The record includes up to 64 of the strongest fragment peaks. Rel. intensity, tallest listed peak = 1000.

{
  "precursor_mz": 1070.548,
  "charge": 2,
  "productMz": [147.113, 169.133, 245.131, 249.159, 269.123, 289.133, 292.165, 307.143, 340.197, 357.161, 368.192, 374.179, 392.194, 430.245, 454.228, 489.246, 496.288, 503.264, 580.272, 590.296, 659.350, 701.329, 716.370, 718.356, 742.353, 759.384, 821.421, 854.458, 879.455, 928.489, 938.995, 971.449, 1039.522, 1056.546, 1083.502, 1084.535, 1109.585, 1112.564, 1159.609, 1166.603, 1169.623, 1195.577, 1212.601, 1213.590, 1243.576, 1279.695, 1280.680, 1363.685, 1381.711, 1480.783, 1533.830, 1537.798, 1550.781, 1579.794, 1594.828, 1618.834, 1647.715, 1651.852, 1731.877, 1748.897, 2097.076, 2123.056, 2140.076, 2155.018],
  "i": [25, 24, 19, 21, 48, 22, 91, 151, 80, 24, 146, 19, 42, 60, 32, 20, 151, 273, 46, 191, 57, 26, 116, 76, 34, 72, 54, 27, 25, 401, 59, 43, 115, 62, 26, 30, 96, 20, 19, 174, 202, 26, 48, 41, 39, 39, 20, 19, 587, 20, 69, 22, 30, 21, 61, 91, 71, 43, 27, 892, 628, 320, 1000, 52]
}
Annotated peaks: 147.11 [y1+ +K] | 307.14 [y2+ +C(+57.02)] | 503.26 [y4+ +PV] | 590.30 [y5+ +S] | 718.36 [y6+ +Q] | 928.49 [y8+ +PI] | 1056.55 [y9+ +Q] | 1169.62 [y10+ +I] | 1381.71 [y12+ +PD] | 1480.78 [y13+ +V] | 1537.80 [y14+ +G] | 1594.83 [y15+ +G] | 1651.85 [y16+ +G] | 1748.90 [y17+ +P] | 939.00 [y18++ +K] | 392.19 [b3+ +(+43.01)-GYK] | 489.25 [b4+ +P] | 759.38 [b8+] | 971.45 [b10+ +PD] | 1084.54 [b11+ +I] | 1212.60 [b12+ +Q] | 1550.78 [b15+ +PIQ] | 289.13 [y2-H2O+] | 701.33 [y6-NH3+] | 1039.52 [y9-NH3+] | 1363.69 [y12-H2O+] | 1731.88 [y17-NH3+] | 374.18 [b3-H2O+] | 742.35 [b8-NH3+] | 1195.58 [b12-NH3+] | 2140.08 [prec+] | 269.12 [internal PGGG] | 292.17 [internal YK] | 340.20 [internal KPGG] | 357.16 [internal PVC(+57.02)] | 368.19 [internal PGGGV] | 454.23 [internal PDIQ]
Rank 1: (+43.01)-GYKPGGGVPDIQPIQSPVC(+57.02)K
Conf.: 75%
Next best: something else [25%]
Measured neutral mass: 2139.081 Da

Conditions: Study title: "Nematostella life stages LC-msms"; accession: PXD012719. Biological source: Nematostella vectensis. Proteins were cut into peptides with trypsin. Spectrometer: Q Exactive. Fragment m/z values are singly charged equivalents where a charge could be assigned, and as recorded otherwise.